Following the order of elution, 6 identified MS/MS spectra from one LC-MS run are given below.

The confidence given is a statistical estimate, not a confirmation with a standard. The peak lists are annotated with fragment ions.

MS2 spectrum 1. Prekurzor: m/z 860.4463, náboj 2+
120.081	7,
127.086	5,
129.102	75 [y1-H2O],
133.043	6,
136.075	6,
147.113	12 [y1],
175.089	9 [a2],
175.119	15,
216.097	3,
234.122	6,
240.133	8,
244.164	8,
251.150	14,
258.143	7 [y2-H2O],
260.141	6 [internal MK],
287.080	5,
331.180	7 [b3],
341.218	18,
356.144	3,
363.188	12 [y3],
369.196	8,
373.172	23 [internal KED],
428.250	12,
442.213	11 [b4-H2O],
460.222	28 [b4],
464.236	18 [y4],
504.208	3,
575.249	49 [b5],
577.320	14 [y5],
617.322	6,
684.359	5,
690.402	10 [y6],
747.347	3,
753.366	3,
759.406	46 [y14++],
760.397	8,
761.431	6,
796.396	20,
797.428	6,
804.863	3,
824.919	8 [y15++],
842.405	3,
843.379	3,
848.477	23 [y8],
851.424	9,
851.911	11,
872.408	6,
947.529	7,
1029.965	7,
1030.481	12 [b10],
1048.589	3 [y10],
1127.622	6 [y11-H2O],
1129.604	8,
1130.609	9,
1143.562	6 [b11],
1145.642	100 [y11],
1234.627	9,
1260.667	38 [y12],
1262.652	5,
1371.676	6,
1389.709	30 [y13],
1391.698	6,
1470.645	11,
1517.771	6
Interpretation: AMKEDPTVSALLTSEK - 99%
Organism: Homo sapiens; Observed mass: 1718.878 Da

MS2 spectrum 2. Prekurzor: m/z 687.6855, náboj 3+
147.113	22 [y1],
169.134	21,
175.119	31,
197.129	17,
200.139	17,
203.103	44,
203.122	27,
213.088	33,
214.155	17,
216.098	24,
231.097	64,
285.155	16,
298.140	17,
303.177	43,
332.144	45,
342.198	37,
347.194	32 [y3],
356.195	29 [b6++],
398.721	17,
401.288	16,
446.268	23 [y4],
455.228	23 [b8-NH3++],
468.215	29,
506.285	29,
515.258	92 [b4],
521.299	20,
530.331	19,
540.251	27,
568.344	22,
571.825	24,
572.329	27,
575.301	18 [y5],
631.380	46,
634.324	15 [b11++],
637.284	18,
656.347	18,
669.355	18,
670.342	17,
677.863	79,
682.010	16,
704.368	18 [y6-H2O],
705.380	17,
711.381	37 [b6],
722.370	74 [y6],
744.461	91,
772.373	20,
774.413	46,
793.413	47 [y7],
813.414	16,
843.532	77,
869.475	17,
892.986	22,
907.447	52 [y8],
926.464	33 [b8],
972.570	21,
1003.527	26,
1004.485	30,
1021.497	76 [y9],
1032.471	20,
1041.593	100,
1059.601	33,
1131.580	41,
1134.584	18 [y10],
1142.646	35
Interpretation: RKDDPVTNLNNAFEVAEK with an M+1 precursor - 90%
Organism: Homo sapiens; Observed mass: 2060.035 Da (M+1 peak)

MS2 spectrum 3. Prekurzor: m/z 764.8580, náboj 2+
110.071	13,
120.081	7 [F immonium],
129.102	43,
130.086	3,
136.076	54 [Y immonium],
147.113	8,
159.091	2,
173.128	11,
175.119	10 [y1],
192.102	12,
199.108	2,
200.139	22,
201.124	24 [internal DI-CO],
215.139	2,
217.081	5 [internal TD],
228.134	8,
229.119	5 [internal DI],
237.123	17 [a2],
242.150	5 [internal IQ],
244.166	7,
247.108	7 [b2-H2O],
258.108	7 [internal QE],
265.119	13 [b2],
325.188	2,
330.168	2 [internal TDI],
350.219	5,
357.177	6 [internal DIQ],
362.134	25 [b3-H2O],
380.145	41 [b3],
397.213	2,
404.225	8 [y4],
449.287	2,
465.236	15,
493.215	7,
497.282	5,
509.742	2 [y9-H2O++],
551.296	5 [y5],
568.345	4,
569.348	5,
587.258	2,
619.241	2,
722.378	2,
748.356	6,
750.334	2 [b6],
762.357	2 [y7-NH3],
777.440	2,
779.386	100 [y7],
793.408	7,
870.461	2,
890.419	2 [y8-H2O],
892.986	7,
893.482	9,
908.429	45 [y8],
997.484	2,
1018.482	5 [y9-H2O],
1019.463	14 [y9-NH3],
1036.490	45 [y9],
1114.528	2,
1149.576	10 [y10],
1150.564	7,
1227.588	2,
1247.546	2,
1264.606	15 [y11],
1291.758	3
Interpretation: YTDIQEPMFSAAR - 99%
Organism: Homo sapiens; Observed mass: 1527.701 Da

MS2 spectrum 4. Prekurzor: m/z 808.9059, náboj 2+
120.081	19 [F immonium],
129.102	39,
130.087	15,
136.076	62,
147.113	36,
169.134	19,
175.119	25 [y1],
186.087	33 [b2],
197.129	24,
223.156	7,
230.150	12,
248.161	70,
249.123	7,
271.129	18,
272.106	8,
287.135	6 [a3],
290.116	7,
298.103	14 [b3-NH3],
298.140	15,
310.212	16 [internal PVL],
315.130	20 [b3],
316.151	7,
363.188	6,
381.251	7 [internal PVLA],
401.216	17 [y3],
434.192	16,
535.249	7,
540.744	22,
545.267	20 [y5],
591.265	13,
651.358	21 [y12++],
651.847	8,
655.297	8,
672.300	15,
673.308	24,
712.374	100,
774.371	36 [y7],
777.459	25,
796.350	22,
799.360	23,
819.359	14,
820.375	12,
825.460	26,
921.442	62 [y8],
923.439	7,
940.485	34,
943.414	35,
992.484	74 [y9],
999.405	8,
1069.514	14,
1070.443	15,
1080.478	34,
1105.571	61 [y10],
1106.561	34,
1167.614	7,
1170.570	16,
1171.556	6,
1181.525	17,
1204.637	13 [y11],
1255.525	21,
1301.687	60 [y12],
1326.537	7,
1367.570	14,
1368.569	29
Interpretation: ANEPVLAFTQGSPER with an M+1 precursor - 90%
Organism: Homo sapiens; Observed mass: 1615.797 Da (M+1 peak)

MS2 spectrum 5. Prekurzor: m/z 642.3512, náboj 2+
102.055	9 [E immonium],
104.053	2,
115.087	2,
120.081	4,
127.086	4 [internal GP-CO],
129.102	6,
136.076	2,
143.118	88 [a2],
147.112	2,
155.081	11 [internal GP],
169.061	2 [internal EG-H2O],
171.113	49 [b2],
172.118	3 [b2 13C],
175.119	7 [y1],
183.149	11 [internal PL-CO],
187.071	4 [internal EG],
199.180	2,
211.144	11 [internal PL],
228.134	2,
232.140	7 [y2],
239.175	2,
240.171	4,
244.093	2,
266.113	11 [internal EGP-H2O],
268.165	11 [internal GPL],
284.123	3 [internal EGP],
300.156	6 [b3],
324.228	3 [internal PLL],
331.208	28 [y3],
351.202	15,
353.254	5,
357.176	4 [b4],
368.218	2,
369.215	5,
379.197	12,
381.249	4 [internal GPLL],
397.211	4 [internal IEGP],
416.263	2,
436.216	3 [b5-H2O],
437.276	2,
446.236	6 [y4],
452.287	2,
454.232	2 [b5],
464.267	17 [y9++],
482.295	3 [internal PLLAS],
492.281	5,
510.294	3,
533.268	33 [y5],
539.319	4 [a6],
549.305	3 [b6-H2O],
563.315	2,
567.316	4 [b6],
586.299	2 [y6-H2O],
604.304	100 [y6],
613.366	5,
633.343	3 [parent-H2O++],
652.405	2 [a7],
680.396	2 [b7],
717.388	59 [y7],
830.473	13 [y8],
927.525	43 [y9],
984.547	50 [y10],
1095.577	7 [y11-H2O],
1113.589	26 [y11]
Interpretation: GIEGPLLASDVGR - 99%
Organism: Homo sapiens; Observed mass: 1282.688 Da

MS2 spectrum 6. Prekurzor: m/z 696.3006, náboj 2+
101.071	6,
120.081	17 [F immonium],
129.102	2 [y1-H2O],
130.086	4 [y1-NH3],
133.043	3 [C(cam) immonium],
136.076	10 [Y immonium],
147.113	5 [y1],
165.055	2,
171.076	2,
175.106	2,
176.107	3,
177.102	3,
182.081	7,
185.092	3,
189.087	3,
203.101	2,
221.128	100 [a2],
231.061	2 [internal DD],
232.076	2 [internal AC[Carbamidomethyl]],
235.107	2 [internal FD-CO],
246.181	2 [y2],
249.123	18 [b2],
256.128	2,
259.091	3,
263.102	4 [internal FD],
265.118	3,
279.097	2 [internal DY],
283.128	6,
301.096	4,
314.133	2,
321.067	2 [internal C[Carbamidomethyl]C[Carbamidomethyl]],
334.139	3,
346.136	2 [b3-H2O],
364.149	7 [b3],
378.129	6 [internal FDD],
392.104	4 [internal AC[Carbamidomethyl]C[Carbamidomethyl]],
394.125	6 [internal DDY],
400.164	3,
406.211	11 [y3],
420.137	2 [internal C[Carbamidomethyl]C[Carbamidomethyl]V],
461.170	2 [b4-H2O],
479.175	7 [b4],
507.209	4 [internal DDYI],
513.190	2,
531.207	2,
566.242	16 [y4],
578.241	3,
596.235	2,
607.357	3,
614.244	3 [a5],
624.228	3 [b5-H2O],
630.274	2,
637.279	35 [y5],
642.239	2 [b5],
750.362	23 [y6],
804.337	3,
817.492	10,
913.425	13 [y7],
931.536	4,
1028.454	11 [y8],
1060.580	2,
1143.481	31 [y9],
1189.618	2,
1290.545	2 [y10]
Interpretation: TFDDYIAC[Carbamidomethyl]C[Carbamidomethyl]VK - 99%
Organism: Homo sapiens; Observed mass: 1390.587 Da

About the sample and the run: Origin (species): Homo sapiens. The sample: run type: fraction series; strain: Hep3B; material: cells; health: hepatocellular carcinoma; method: Q Exactive, data-dependent LC-MS/MS; fraction: fraction 3. Fragmentation used: HCD.